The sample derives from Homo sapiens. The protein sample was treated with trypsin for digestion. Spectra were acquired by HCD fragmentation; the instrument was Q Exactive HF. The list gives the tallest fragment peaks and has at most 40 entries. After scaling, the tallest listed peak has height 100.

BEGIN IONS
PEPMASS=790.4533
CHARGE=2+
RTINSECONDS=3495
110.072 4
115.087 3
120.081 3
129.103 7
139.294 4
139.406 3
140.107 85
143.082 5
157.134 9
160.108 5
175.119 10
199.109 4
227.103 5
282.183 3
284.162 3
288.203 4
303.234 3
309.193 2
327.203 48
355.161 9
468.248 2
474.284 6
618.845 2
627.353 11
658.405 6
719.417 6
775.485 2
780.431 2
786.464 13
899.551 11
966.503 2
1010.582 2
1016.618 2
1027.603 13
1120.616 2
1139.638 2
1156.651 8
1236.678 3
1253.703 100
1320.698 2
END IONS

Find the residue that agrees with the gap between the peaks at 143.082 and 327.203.
The distance between the peaks is 184.121, which fits the residue mass of lysine (K) with propionylation, 184.121.

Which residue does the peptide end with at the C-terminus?
R, arginine.

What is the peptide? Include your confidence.
- AAK[+56.0262]PEQIQK[+56.0262]WIR [90%]

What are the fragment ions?
ion	m/z
y1	175.119
y2	288.203
y3	474.284
y4	658.405
y5	786.464
y6	899.551
y7	1027.603
y8	1156.651
y9	1253.703
y9²⁺	627.353
y10²⁺	719.417
b2	143.082
b3	327.203
y7-NH3	1010.582
y9-NH3	1236.678
y9-NH3²⁺	618.845
b3-H2O	309.193
a2	115.087
int. PE-CO	199.109
int. PE	227.103
int. K[+56.0262]P	282.183
int. PEQ	355.161
int. PEQI	468.248
int. PEQIQK[+56.0262]	780.431

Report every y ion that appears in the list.
y1, y2, y3, y4, y5, y6, y7, y8, y9 and y10.

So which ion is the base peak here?
The identity of the m/z 1253.703 peak is y9: the last 9 residues (PEQIQKWIR), charge 1+.

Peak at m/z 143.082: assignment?
m/z 143.082, ion b2, the first 2 residues (AA), charge 1+.

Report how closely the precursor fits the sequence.
Calculation gives m/z 790.4514, hence an error of +2.4 ppm.